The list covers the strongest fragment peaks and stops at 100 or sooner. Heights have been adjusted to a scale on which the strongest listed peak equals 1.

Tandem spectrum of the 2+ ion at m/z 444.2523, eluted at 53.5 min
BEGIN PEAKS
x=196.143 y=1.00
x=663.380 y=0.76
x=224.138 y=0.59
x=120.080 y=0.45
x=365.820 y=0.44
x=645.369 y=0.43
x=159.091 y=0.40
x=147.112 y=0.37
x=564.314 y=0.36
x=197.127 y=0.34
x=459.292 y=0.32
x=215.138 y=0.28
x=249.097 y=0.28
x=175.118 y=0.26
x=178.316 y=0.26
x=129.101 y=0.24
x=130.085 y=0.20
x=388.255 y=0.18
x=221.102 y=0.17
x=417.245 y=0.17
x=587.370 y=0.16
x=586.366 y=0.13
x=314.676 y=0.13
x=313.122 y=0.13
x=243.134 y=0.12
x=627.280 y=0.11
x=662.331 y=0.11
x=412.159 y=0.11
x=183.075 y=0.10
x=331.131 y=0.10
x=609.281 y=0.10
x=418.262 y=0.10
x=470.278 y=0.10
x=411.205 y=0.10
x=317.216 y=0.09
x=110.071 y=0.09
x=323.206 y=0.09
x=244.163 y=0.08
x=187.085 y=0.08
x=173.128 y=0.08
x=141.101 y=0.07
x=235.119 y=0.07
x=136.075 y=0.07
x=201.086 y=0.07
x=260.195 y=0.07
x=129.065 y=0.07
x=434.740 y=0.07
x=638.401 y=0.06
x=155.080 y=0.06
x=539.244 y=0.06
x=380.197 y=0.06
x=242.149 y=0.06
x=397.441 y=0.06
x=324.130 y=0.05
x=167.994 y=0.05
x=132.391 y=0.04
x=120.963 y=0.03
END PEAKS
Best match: ELWAAGIK - confident, 99%
PTMs: none
Elemental formula: C42H66N10O11
Precursor error: -1.4 ppm
Bond coverage: 6 of 7
Observed mass: 886.490 Da
Order not shown by the fragments: E1-L2
Annotated peaks: 129.10 (y1-H2O); 130.09 (y1-NH3); 147.11 (y1); 159.09 (imm. W); 215.14 (a2); 242.15 (int. AGI); 243.13 (b2); 260.20 (y2); 314.68 (y6-NH3²⁺); 317.22 (y3); 388.26 (y4); 411.21 (b3-H2O); 459.29 (y5); 645.37 (y6)

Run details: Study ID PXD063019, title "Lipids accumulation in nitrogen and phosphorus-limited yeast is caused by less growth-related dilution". The study covers Yarrowia lipolytica and Rhodotorula toruloides. Digestion protease: trypsin. The method of fragmentation was HCD.